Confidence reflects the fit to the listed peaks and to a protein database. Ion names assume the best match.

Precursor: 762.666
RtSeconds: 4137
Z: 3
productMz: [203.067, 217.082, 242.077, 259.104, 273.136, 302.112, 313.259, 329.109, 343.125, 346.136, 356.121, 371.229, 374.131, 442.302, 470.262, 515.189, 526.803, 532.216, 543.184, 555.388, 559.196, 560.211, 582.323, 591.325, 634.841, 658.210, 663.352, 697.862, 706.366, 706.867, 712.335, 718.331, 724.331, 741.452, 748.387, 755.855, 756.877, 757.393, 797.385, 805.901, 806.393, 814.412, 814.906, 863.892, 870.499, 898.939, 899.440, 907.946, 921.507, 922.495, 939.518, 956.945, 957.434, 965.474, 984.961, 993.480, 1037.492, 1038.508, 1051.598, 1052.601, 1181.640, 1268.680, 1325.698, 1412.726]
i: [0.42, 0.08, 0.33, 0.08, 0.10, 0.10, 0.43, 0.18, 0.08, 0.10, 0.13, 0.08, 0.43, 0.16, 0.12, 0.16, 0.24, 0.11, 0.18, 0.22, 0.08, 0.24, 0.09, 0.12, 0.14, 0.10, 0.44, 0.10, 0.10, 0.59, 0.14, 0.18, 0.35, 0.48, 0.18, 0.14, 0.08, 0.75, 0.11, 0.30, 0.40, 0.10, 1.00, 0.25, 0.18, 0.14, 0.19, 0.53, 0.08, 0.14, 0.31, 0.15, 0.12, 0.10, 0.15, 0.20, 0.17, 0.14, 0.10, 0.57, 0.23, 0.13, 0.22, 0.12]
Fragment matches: y15-H3PO4++ = 814.906 | y14-H3PO4++ = 757.393 | y13-H3PO4++ = 706.867 | y9-H3PO4 = 1052.601 | y16-H3PO4++ = 907.946 | y6 = 741.452 | y12-H3PO4++ = 663.352 | y2 = 313.259 | b4 = 374.131 | b2 = 203.067 | b3-H2O = 242.077 | y8-H3PO4 = 939.518 | y15++ = 863.892 | y9-H3PO4++ = 526.803 | b5 = 560.211 | y10-H3PO4 = 1181.640 | y12-H3PO4 = 1325.698 | y4 = 555.388 | y18-H3PO4++ = 993.480 | y7 = 870.499 | b5-NH3 = 543.184 | y8 = 1037.492 | y3 = 442.302 | y11-H3PO4++ = 634.841 | y13++ = 755.855 | y12++ = 712.335 | b4-H2O = 356.121 | y11-H3PO4 = 1268.680 | y8-H3PO4++ = 470.262 | y10-H3PO4++ = 591.325 | y13-H3PO4 = 1412.726 | a5 = 532.216 | a4 = 346.136 | internal WD = 302.112 | b6-NH3 = 658.210 | internal SGN = 259.104 | internal DT = 217.082 | y6++ = 371.229
Rank 1: DSGNWDTSGSELS(ph)EGELEK(+4)R(+6) - very strong, 99%
Explained intensity: 72%; Precursor neutral mass: 2284.976 Da

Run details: This sample is of Homo sapiens origin. The proteins underwent trypsin digestion. Acquisition: HCD on Q Exactive HF-X.